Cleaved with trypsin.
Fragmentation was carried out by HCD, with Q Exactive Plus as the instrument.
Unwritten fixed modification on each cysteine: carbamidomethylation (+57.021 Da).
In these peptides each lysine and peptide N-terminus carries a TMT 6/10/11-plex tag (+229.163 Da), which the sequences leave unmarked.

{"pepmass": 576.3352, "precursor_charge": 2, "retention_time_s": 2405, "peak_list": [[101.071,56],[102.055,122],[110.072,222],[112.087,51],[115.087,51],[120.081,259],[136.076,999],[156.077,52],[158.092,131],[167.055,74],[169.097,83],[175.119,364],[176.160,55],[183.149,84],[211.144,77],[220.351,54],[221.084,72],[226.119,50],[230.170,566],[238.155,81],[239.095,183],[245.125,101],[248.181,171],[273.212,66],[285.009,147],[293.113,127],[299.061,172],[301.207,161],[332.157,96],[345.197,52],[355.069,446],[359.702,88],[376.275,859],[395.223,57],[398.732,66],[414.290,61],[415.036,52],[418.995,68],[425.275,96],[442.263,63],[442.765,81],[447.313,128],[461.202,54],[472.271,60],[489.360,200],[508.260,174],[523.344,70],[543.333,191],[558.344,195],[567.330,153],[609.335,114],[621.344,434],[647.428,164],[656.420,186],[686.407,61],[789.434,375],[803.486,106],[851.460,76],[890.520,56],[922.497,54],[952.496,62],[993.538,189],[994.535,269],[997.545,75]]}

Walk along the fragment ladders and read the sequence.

Given a precursor m/z of 576.3352 and a charge of 2+, the neutral mass equals 1150.656 Da.

The y series goes from the C-terminus, and its starting value is water plus a proton (19.018):
y1 175.119: +156.101 = R
y? 609.335: +434.216 = residues not identified by this step
y? 851.460: +242.125 = a gap that may be E + L/I (this step gives no order)
The gap from the last y ion to the whole peptide (MH+) is 300.20, which corresponds to A with the terminal +229.16

b fragments, read from the N-terminus, starting with one proton (1.007):
b1 301.207: +300.200 = A with the terminal +229.16
b2 414.290: +113.083 = L/I
b3 543.333: +129.043 = E
b4 656.420: +113.087 = L/I
b5 803.486: +147.066 = F
b6 890.520: +87.034 = S
Gap from the last b ion to MH+ - H2O: 243.13 = a gap that may be R + S (this step gives no order)

Between the cleavages of b 890.520 and y 175.119, by the precursor mass: 87.03 = S

The peptide comes out as ALELFSSR, calculated mass 1150.655 Da. The steps do not tell L from I, so the letters chosen there are not shown by the ladders.

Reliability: very high
Assigned peaks: 102.055 -> imm E | 112.087 -> imm R-NH3 | 120.081 -> imm F | 158.092 -> y1-NH3+ | 175.119 -> y1+ | 230.170 -> whole tag | 245.125 -> y2-NH3+ | 273.212 -> a1+ | 301.207 -> b1+ | 332.157 -> y3-NH3+ | 414.290 -> b2+ | 543.333 -> b3+ | 567.330 -> precursor-H2O++ | 609.335 -> y5+ | 656.420 -> b4+ | 803.486 -> b5+ | 851.460 -> y7+ | 890.520 -> b6+